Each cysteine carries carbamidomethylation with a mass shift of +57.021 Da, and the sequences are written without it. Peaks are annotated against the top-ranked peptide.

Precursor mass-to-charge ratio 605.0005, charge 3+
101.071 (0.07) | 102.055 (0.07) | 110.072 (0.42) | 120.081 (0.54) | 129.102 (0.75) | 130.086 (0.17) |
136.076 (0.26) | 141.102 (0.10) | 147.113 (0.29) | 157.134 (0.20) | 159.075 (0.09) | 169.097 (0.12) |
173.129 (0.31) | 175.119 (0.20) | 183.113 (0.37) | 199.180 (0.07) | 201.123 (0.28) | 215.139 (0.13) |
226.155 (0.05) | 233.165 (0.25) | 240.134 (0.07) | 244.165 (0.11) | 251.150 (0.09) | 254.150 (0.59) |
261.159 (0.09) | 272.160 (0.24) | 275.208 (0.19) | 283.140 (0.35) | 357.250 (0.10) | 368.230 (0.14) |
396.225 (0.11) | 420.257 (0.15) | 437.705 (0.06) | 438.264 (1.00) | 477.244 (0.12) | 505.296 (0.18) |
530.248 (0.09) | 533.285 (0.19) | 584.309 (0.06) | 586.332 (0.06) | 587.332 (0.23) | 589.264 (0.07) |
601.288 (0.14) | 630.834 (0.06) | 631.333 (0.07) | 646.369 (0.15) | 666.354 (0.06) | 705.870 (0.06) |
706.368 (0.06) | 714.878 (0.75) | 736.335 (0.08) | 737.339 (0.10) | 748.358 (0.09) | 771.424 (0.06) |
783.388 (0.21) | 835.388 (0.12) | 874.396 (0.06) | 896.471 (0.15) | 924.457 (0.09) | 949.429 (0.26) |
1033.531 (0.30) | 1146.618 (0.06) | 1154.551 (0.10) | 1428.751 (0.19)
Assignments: y(1)-H2O (129.10), y(12)^2 (714.88), b(3)-H2O (254.15), immonium H (110.07), b(2)-H2O (183.11), internal PAN (283.14), a(2) (173.13), y(8) (1033.53), y(1) (147.11), b(2) (201.12), immonium Y (136.08), b(3) (272.16), y(6) (783.39), y(2) (275.21), y(12) (1428.75), internal PANIH (533.29), y(4) (505.30), y(1)-NH3 (130.09), y(7) (896.47), internal PANIHI (646.37), internal PA (169.10), a(3) (244.17), internal IPAN (396.23), internal PA-CO (141.10), internal IH (251.15), internal SA (159.08), immonium E (102.06), y(10)^2 isotope (631.33), y(13)^2 (771.42), y(10)^2 (630.83), y(11)^2 (666.35), y(12)-NH3^2 (706.37), y(12)-H2O^2 (705.87), y(9) (1146.62)
Proposed peptide: ISAIPANIHIYDTEKK [firm, 99%]
Elemental formula: C82H133N21O25 | Monoisotopic mass: 1811.9781 Da | Share of listed intensity explained: 61% | Bonds covered: 12 of 15 | Taxon: Homo sapiens | Neutral mass: 1811.980 Da | Residues whose order the peaks leave open: I1-S2, Y11-D12, T13-E14

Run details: Sample organism: Homo sapiens. Fragmentation mode: HCD.